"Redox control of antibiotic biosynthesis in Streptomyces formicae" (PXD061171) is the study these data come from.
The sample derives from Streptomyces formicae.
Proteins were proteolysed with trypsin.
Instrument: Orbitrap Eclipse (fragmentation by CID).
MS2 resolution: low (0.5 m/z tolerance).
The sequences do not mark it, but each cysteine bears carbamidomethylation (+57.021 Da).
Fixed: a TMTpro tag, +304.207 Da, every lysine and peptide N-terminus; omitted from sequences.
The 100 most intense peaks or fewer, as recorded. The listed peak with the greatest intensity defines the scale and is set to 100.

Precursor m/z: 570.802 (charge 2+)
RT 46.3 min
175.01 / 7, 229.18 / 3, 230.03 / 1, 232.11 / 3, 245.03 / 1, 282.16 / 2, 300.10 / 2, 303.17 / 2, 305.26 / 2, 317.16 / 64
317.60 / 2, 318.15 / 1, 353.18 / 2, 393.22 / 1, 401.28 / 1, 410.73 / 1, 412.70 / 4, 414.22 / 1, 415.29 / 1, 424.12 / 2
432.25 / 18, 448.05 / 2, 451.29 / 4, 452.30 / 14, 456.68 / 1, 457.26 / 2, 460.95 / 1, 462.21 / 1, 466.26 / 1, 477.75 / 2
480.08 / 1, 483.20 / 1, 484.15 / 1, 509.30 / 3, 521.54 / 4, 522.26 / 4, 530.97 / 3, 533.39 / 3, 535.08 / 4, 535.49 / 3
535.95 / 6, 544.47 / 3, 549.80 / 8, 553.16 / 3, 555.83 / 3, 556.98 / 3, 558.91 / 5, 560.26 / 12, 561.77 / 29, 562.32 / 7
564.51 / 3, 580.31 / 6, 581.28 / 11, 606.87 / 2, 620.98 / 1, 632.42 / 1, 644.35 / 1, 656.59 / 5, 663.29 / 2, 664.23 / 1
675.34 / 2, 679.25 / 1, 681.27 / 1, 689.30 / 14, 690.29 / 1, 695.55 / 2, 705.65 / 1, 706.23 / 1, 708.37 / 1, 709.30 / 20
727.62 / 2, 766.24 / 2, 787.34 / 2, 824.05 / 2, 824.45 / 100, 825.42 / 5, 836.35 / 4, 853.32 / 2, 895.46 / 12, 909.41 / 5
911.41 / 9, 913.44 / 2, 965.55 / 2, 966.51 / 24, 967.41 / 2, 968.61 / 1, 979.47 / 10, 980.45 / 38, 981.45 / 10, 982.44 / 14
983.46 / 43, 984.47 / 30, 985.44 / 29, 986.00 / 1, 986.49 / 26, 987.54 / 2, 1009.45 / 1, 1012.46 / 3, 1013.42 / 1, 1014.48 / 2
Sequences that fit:
* FGAEDAAR	near certain, 99%
PTMs: only the fixed ones
Explained intensity: 45%
Bond coverage: 7 of 7
Species: Streptomyces formicae
Precursor neutral mass: 1139.589 Da
Fragment assignments: 175.01 y1 | 317.16 y3 | 432.25 y4 | 689.30 y7 | 452.30 b1 | 509.30 b2 | 580.31 b3 | 709.30 b4 | 824.45 b5 | 895.46 b6 | 966.51 b7 | 229.18 y2-NH3 | 300.10 y3-NH3 | 561.77 precursor-H2O++ | 690.29 y7 isotope | 825.42 b5 isotope | 967.41 b7 isotope